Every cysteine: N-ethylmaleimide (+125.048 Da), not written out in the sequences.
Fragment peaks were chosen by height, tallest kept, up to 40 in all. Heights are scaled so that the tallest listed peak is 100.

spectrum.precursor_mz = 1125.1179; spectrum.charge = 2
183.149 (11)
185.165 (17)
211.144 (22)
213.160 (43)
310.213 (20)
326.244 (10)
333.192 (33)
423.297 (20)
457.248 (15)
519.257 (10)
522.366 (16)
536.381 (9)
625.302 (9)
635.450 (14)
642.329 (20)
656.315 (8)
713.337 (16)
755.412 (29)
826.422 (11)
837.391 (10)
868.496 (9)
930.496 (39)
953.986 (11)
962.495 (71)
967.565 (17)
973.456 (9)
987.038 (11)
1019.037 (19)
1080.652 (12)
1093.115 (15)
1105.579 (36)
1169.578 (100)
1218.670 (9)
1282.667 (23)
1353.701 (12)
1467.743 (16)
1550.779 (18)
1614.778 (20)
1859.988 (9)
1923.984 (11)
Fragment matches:
mz,ion
333.192,y2
519.257,y4
656.315,y5
713.337,y6
826.422,y7
973.456,y8
1169.578,y10
1282.667,y11
1353.701,y12
1467.743,y13
1614.778,y14
1923.984,y17
962.495,y17++
1019.037,y18++
213.160,b2
326.244,b3
423.297,b4
536.381,b5
635.450,b6
967.565,b9
1080.652,b10
1105.579,y10-CH4SO
1218.670,y11-CH4SO
1550.779,y14-CH4SO
1859.988,y17-CH4SO
930.496,y17-CH4SO++
953.986,y17-NH3++
987.038,y18-CH4SO++
185.165,a2
1093.115,p-CH4SO++
183.149,internal LP-CO
211.144,internal LP
310.213,internal VLP
457.248,internal PLVM(+15.99)
642.329,internal PLVM(+15.99)NA
Top candidate: IVLPLVM(+15.99)NALPVM(+15.99)LGHADWK, probability 99%
Chemical formula: C104H169N25O26S2
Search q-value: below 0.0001
Organism: Drosophila melanogaster
Neutral mass: 2248.221 Da

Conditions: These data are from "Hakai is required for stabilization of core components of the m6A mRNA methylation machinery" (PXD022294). Sample from Drosophila melanogaster. S2R+ cells depleted by dsRNA over 6 days, MG132 for 6 h before RIPA lysis; SILAC heavy/light lysates mixed 1:1, in-gel trypsin digestion, C18 StageTips; LC-MS/MS on Q Exactive Plus, MaxQuant quantification. The sample: strain: S2R+; material: cells; genotype: control knockdown (lacZ dsRNA). The proteins were cleaved with trypsin. Fragmentation was carried out by HCD, with Q Exactive Plus as the instrument.